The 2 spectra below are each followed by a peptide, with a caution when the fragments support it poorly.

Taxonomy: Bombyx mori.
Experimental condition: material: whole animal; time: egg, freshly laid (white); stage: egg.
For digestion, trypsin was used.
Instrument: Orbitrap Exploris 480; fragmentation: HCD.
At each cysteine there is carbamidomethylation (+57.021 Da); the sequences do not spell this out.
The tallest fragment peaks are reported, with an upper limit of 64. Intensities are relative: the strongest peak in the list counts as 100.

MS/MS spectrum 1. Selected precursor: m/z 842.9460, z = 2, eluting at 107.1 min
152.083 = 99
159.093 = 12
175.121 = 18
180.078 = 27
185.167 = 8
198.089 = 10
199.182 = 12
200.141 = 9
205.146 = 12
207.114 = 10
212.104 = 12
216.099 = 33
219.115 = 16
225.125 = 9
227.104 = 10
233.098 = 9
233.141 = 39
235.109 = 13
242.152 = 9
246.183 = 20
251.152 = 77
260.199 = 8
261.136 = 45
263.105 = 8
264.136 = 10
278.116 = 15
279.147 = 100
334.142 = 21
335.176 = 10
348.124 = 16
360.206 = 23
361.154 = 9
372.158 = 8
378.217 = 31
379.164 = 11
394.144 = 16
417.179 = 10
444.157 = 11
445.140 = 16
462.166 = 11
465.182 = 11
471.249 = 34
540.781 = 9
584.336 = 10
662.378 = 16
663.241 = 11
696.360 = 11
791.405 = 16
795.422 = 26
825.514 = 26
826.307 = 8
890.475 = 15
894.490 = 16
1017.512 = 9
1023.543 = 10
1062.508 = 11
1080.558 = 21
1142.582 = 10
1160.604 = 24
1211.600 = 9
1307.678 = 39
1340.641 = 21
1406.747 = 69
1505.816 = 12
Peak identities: 246.183 y2+, 791.405 y7+, 890.475 y8+, 1160.604 y11+, 1307.678 y12+, 1406.747 y13+, 1505.816 y14+, 180.078 b1+, 279.147 b2+, 378.217 b3+, 795.422 b7+, 894.490 b8+, 1023.543 b9+, 1080.558 b10+, 540.781 b10++, 1211.600 b11+, 1340.641 b12+, 261.136 b2-H2O+, 360.206 b3-H2O+, 152.083 a1+, 251.152 a2+
Leading candidate: (ac)-HVVFGNVVEGMEVVK
Assignment confidence: 55%
Other contenders: anything else [45%]

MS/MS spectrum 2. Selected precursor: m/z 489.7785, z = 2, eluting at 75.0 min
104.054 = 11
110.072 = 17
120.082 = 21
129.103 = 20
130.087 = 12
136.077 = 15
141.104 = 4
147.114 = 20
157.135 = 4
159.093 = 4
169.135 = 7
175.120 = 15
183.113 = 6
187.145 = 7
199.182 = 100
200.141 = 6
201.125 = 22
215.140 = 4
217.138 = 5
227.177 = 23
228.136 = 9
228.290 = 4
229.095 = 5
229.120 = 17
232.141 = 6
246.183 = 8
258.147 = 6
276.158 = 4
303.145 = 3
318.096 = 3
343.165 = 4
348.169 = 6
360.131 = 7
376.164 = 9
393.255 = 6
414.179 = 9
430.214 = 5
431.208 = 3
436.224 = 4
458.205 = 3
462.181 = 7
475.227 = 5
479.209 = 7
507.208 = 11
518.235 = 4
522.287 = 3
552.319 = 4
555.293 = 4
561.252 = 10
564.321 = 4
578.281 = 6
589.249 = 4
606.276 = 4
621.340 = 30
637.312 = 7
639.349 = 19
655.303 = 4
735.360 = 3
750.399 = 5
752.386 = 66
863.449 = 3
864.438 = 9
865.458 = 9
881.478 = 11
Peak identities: 147.114 y1+, 246.183 y2+, 393.255 y3+, 564.321 y5+, 621.340 y6+, 752.386 y7+, 865.458 y8+, 227.177 b2+, 129.103 y1-H2O+, 130.087 y1-NH3+, 735.360 y7-NH3+, 199.182 a2+, 229.095 internal GGN, 376.164 internal GGNF, 104.054 M immonium, 120.082 F immonium
Leading candidate: LIMGGNFVK
Assignment confidence: 75%
Other contenders: anything else [25%]